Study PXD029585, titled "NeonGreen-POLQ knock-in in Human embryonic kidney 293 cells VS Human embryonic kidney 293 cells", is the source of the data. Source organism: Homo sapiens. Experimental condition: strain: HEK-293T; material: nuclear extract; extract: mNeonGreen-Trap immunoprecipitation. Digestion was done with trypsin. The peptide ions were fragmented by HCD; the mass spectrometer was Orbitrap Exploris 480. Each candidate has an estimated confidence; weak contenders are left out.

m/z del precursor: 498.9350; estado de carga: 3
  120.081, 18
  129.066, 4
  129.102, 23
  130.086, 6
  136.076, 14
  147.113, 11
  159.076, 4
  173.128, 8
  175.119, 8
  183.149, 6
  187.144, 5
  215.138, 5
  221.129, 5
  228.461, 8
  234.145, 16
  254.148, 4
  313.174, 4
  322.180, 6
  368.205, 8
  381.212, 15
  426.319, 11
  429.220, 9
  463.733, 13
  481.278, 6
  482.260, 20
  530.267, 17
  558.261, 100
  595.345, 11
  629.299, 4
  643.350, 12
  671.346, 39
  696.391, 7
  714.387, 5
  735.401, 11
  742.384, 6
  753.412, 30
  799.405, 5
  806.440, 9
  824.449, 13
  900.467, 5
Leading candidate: SRGAGELAGTLTFSK
Match probability: 0.99
Mods: none
Chemical formula: C64H107N19O22
Error: -0.4 ppm
Matched intensity: 80%
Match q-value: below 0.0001
From protein: Zinc finger protein 385A (ZNF385A, Q96PM9)
Position in protein: 303-317
Species: Homo sapiens
Ion assignments:
  120.081, 18 = Imm-F
  129.066, 4 = GA internal
  129.102, 23 = y1-H2O
  130.086, 6 = y1-NH3
  136.076, 14 = ?
  147.113, 11 = y1
  159.076, 4 = GT internal
  173.128, 8 = ?
  175.119, 8 = ?
  183.149, 6 = ?
  187.144, 5 = TL-CO internal
  215.138, 5 = TL internal
  221.129, 5 = ?
  228.461, 8 = ?
  234.145, 16 = y2
  254.148, 4 = ?
  313.174, 4 = ?
  322.180, 6 = ?
  368.205, 8 = y7-H2O++
  381.212, 15 = y3
  426.319, 11 = ?
  429.220, 9 = b5
  463.733, 13 = ?
  481.278, 6 = ?
  482.260, 20 = y4
  530.267, 17 = a6
  558.261, 100 = b6
  595.345, 11 = y5
  629.299, 4 = ?
  643.350, 12 = a7
  671.346, 39 = b7
  696.391, 7 = y6
  714.387, 5 = a8
  735.401, 11 = y7-H2O
  742.384, 6 = b8
  753.412, 30 = y7
  799.405, 5 = b9
  806.440, 9 = y8-H2O
  824.449, 13 = y8
  900.467, 5 = ?